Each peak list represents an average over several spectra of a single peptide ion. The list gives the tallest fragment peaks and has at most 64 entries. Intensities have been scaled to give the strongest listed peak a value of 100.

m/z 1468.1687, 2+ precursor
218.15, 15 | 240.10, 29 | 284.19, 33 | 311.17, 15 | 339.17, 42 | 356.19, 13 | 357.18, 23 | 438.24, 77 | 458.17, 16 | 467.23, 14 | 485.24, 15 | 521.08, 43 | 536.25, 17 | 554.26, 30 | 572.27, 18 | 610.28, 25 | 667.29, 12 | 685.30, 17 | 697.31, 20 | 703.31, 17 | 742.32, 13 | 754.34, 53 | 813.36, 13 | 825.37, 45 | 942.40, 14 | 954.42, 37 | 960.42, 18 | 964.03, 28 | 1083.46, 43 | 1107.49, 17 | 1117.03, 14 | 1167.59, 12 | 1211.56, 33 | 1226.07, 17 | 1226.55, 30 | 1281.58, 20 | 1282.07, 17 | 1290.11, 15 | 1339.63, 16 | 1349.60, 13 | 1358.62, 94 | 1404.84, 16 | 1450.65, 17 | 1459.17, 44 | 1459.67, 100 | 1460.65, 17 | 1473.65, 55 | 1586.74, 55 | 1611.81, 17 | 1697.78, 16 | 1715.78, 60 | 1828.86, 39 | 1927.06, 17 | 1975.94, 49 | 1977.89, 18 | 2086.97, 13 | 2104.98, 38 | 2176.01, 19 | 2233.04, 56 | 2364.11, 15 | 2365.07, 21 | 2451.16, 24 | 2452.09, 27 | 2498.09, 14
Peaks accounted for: 218.15 y2; 240.10 b2-18; 339.17 b3-18; 356.19 int. QVQ; 357.18 b3; 438.24 y4; 467.23 b4-18; 485.24 b4; 554.26 b5-18; 572.27 b5; 610.28 y6; 685.30 b6-18; 697.31 y7; 703.31 b6; 742.32 b7-18; 754.34 y8; 813.36 b8-18; 825.37 y9; 942.40 b9-18; 954.42 y10; 960.42 b9; 1083.46 y11; 1107.49 b10; 1117.03 y21^2+; 1211.56 y12; 1226.07 y23^2+; 1226.55 y23^2+ iso1; 1281.58 y24-17^2+; 1282.07 y24-17^2+ iso1; 1339.63 y25^2+; 1349.60 b12; 1358.62 y13; 1459.17 p-18^2+; 1459.67 p-17^2+; 1473.65 y14; 1586.74 y15; 1697.78 y16-18; 1715.78 y16; 1828.86 y17; 1975.94 y18; 2086.97 y19-18; 2104.98 y19; 2176.01 y20; 2233.04 y21; 2365.07 b22-18; 2498.09 b23
What it could be: {"EQVQSMGAEFLELDFKEEAGSGDGYAK": 0.99}
Molecular formula: C127H191N31O47S; Explained intensity: 80%; Bond coverage: 22 of 26; Protein: NAD(P) transhydrogenase subunit alpha (pntA, P07001); Location: 202-228

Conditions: Organism of origin: Escherichia coli. Fragmentation type: HCD.